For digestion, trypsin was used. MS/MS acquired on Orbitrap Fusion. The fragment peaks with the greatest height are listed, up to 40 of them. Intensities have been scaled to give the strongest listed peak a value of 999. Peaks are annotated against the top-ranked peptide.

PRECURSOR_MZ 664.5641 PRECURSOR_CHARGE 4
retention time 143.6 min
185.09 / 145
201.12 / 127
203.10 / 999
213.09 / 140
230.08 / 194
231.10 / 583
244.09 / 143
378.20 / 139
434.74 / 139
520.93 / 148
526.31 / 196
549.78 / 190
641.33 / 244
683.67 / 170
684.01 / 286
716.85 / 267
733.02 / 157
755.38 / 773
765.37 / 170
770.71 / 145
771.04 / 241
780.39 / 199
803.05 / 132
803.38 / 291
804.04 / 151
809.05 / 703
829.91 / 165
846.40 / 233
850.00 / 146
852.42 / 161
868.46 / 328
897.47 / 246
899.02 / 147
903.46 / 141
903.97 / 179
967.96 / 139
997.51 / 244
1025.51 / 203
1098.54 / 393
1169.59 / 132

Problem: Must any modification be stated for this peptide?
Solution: No, there is none to report.

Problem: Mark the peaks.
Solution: 526.31 -> y4; 641.33 -> y5; 755.38 -> y6; 378.20 -> y6^2; 868.46 -> y7; 434.74 -> y7^2; 997.51 -> y8; 1098.54 -> y9; 549.78 -> y9^2; 1169.59 -> y10; 780.39 -> y13^2; 903.46 -> y15^2; 683.67 -> y17^3; 770.71 -> y19^3; 809.05 -> y20^3; 231.10 -> b2; 213.09 -> b2-H2O; 203.10 -> a2; 230.08 -> internal DN; 244.09 -> internal DQ; 684.01 -> y17^3+i; 771.04 -> y19^3+i

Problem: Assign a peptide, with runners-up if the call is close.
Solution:
1. TEDNFDQFVKDFATEINDHTIR [0.99]

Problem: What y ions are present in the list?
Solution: y4, y5, y6, y7, y8, y9, y10, y13, y15, y17, y19 and y20.

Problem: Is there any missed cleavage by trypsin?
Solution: Missed after K10; count 1.

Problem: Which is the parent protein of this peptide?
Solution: Cell wall-binding repeat protein (CLOSTASPAR_06705, C0DBP8, [Clostridium] asparagiforme), residues 327 to 348.

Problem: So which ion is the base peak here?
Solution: m/z 203.10 = a2; the first 2 residues (TE), charge 1+, minus CO.